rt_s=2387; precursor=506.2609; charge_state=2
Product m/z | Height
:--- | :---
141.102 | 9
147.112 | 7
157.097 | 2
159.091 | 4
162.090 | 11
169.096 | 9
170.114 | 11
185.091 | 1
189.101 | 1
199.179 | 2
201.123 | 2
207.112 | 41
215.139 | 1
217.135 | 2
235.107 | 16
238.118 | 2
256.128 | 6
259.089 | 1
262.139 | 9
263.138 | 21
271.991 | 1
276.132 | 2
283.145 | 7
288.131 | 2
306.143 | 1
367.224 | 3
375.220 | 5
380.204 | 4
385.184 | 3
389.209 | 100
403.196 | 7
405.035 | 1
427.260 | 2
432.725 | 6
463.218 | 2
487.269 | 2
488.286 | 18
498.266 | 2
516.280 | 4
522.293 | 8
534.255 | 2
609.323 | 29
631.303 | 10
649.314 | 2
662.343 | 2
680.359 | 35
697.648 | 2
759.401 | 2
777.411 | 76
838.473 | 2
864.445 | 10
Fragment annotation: 147.112 y1 | 262.139 y2 | 375.220 y3 | 522.293 y4 | 609.323 y5 | 680.359 y6 | 777.411 y7 | 389.209 y7²⁺ | 864.445 y8 | 432.725 y8²⁺ | 235.107 b2 | 403.196 b4 | 662.343 y6-H2O | 759.401 y7-H2O | 380.204 y7-H2O²⁺ | 385.184 b4-H2O | 207.112 a2 | 141.102 internal PA-CO | 157.097 internal SP-CO | 169.096 internal PA | 185.091 internal SP | 238.118 internal SPA-H2O | 256.128 internal SPA | 288.131 internal ASF-H2O | 306.143 internal ASF | 463.218 internal SFLD | 516.280 internal PASFL | 631.303 internal PASFLD
Proposed peptide: FSPASFLDK 0.99
Chemical formula: C48H70N10O14; Monoisotopic mass: 1010.5073 Da; Error: -0.0 ppm; Cleavages seen: 8 of 8; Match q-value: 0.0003; Precursor neutral mass: 1010.507 Da; Order not shown by the fragments: none

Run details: The sample was taken from Arabidopsis thaliana. Sample conditions: strain: PSB-D cell culture; material: cell suspension culture cells. Proteolytic enzyme: trypsin. Spectrometer: Q Exactive.